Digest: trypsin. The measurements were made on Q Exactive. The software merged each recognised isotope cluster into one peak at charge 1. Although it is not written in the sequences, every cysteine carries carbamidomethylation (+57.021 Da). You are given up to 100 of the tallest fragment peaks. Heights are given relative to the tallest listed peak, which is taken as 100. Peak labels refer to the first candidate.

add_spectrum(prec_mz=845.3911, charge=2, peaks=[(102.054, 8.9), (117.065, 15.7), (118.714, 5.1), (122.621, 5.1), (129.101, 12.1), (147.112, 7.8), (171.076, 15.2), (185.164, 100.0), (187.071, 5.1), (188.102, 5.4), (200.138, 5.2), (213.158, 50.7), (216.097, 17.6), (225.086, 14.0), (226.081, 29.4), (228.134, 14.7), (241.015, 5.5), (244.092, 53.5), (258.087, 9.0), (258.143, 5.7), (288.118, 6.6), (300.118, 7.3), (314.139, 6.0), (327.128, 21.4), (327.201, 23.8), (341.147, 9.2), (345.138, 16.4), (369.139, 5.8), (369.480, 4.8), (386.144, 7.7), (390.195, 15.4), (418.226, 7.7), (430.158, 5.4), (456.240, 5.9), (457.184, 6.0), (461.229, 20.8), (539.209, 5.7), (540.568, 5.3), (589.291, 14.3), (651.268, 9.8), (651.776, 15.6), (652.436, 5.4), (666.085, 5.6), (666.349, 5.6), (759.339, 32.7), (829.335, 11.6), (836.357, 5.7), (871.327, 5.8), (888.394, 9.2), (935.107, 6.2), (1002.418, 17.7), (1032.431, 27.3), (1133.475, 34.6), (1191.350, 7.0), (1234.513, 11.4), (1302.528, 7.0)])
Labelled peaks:
147.11: y(1)
390.20: y(3)
461.23: y(4)
589.29: y(5)
1032.43: y(9)
1133.48: y(10)
1234.51: y(11)
213.16: b(2)
327.20: b(3)
456.24: b(4)
129.10: y(1)-H2O
258.14: y(2)-H2O
829.34: y(7)-NH3
185.16: a(2)
187.07: int. GE
200.14: int. IN-CO
216.10: int. NE-CO
226.08: int. NE-H2O
228.13: int. IN
244.09: int. NE
258.09: int. PC
288.12: int. TGE
327.13: int. NET-H2O
345.14: int. NET
386.14: int. PCQ
457.18: int. PCQA
102.05: immonium E
Peptide: VINETTGEPCQANEK - 0.99
Calculated mass: 1688.7676 Da | Intensity explained: 68% | Backbone bonds with an ion: 9 of 14 | Measured neutral mass: 1688.768 Da